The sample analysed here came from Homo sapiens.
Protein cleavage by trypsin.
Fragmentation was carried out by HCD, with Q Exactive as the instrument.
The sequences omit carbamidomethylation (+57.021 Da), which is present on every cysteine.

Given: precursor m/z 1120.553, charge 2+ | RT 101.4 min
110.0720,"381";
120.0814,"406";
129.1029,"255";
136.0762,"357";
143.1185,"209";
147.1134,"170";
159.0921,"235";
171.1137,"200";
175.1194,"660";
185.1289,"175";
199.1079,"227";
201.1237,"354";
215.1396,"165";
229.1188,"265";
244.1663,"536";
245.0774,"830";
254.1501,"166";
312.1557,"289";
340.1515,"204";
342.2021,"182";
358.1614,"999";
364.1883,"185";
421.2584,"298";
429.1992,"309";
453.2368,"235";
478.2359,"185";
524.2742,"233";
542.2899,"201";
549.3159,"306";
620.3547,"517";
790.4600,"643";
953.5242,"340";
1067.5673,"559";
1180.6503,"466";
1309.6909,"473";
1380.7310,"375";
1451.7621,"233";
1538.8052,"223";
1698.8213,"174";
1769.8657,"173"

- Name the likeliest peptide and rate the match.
    EDILACSAAELNYGLAQFVR, probability 99%

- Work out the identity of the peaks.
  358.1614  b(3)
245.0774  b(2)
175.1194  y(1)
790.4600  y(7)
1067.5673  y(9)
620.3547  y(5)
1309.6909  y(11)
1180.6503  y(10)
120.0814  F immonium
1380.7310  y(12)
136.0762  Y immonium
201.1237  int(DI-CO)
953.5242  y(8)
549.3159  y(4)
421.2584  y(3)
229.1188  int(DI)
453.2368  b(4)-H2O
524.2742  b(5)-H2O
1451.7621  y(13)
1538.8052  y(14)
143.1185  int(GL-CO)
340.1515  b(3)-H2O
171.1137  int(GL)
342.2021  int(DIL)
185.1289  int(LA)
1698.8213  y(15)
1769.8657  y(16)

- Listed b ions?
  b2 and b3.

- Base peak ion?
  For m/z 358.1614, the assignment is b(3): the first 3 residues (EDI), charge 1+.

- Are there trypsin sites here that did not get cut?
  Zero missed sites.

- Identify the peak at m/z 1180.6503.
  The ion observed at m/z 1180.6503 is y(10). It represents the last 10 residues (LNYGLAQFVR), charge 1+.